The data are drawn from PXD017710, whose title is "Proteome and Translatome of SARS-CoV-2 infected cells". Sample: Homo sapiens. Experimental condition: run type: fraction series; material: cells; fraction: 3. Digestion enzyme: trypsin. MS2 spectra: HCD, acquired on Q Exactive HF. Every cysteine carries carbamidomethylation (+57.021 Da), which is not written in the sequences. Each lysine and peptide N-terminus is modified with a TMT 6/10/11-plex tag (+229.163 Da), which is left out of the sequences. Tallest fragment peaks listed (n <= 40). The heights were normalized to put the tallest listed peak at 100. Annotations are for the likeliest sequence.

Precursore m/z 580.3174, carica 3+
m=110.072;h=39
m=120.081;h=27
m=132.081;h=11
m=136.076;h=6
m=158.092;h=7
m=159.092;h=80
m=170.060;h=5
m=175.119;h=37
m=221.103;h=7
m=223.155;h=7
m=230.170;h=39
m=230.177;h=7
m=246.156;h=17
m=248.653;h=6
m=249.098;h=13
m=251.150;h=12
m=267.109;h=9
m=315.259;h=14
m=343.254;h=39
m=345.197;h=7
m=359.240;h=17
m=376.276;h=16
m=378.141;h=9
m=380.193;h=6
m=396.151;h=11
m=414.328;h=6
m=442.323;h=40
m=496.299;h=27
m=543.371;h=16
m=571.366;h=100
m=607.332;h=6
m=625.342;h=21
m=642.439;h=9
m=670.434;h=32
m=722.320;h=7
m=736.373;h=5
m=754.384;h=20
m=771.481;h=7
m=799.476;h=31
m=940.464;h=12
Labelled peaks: 110.072 H immonium; 158.092 y1-NH3; 159.092 W immonium; 175.119 y1; 223.155 int(HL-CO); 230.170 whole tag; 246.156 y2; 248.653 y4 2+; 249.098 int(EH-H2O); 251.150 int(HL); 267.109 int(EH); 315.259 a1; 343.254 b1; 359.240 y3; 378.141 int(EEH-H2O); 380.193 int(EHL); 396.151 int(EEH); 414.328 a2; 442.323 b2; 496.299 y4; 543.371 a3; 571.366 b3; 607.332 y5-H2O; 625.342 y5; 642.439 a4; 670.434 b4; 736.373 y6-H2O; 754.384 y6; 771.481 a5; 799.476 b5; 940.464 y7
Proposed sequence: LVEVEWEEHLAR (99%)
Modifications: only the fixed ones | Molecular formula: C76[13C]4H124N19[15N]O23 | Monoisotopic mass: 1737.9253 Da | Precursor mass error: +2.9 ppm | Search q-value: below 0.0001 | Source protein: Interferon-stimulated 20 kDa exonuclease-like 2 (ISG20L2, Q9H9L3) | Stretches of unproven order: none